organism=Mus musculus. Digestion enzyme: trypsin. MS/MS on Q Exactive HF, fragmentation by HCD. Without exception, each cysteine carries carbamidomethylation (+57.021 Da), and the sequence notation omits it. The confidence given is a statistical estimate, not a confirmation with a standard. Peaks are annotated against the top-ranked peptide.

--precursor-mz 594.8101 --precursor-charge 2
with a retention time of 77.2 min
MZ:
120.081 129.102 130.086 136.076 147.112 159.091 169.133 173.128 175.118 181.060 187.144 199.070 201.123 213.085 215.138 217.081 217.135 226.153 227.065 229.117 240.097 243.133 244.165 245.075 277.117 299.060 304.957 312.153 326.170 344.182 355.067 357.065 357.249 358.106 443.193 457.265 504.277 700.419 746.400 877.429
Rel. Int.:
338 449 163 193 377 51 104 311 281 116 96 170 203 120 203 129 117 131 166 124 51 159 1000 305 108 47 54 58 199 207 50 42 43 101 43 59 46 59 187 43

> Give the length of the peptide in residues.
It has 10 residues.

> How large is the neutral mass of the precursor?
Using (m/z − 1.00728) × 2, the mass is 1187.606 Da.

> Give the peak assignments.
y1-H2O 129.102
y1-NH3 130.086
y1 147.112
a2 217.081
y2-H2O 226.153
b2-H2O 227.065
y2 244.165
b2 245.075
int. LET-H2O 326.170
int. LET 344.182
y3 357.249
b3-H2O 358.106
int. LETL 457.265
y6 700.419

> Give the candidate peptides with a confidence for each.
EDMLETLIPK, 0.99